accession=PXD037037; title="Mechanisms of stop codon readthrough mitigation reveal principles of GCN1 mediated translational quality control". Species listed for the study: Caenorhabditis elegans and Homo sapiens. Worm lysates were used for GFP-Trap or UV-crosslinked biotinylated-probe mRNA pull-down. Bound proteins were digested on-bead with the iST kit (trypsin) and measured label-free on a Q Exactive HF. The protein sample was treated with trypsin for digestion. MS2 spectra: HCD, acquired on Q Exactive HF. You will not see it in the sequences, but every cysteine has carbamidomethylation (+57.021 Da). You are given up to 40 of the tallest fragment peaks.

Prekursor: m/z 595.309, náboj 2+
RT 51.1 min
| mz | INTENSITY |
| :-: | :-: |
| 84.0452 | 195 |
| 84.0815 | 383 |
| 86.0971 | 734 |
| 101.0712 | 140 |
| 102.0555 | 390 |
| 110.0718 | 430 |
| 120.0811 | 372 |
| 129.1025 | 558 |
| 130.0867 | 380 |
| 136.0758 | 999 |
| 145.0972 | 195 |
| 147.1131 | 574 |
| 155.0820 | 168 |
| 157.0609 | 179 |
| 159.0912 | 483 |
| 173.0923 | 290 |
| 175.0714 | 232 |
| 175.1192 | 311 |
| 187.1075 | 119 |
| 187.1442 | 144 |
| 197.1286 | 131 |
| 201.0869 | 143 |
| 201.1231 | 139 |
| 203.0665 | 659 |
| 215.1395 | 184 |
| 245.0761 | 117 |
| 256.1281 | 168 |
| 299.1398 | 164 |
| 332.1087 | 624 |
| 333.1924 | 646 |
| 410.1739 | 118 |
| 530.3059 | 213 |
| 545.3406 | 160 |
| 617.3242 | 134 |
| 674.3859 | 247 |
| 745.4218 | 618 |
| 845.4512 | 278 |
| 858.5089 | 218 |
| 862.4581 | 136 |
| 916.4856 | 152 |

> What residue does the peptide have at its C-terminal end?
Lysine, symbol K.

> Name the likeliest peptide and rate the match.
SDELAEIERK - 0.99

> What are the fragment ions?
147.1131 [y1] | 545.3406 [y4] | 674.3859 [y5] | 745.4218 [y6] | 858.5089 [y7] | 203.0665 [b2] | 332.1087 [b3] | 129.1025 [y1-H2O] | 130.0867 [y1-NH3] | 175.0714 [a2] | 84.0452 [imm. E-H2O] | 84.0815 [imm. K-NH3] | 86.0971 [imm. L/I] | 102.0555 [imm. E]

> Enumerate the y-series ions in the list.
y1, y4, y5, y6 and y7.

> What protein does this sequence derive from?
Myosin motor domain-containing protein (hum-8, U4PBY2, Caenorhabditis elegans), residues 989 to 998.